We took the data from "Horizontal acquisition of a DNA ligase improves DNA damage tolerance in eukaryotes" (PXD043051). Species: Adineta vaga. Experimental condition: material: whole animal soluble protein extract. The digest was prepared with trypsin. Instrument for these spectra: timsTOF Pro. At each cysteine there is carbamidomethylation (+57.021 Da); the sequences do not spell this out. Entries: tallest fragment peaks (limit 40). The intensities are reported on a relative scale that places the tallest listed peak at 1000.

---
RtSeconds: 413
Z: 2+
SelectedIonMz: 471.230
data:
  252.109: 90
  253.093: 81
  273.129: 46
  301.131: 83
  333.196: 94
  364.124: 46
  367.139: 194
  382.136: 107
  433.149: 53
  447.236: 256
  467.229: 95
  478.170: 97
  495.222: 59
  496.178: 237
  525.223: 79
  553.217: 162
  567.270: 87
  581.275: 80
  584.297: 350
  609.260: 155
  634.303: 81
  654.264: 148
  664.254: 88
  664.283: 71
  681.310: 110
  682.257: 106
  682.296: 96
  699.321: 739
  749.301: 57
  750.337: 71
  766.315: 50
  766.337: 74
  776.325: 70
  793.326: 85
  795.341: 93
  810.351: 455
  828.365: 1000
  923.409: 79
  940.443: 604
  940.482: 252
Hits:
1. LEDHNWK (99%)
Chemical formula: C42H60N12O13
Calculated mass: 940.4403 Da
Intensity explained: 68%
Cleavages seen: 6 of 6
Ions assigned:
252.109,int(HN)
253.093,int(DH)
301.131,int(NW)
333.196,y2
364.124,int(EDH-H2O)
367.139,int(DHN)
382.136,int(EDH)
447.236,y3
467.229,a4
495.222,b4
496.178,int(EDHN)
553.217,int(DHNW)
567.270,y4-NH3
584.297,y4
609.260,b5
681.310,y5-H2O
682.296,y5-NH3
699.321,y5
795.341,b6
810.351,y6-H2O
828.365,y6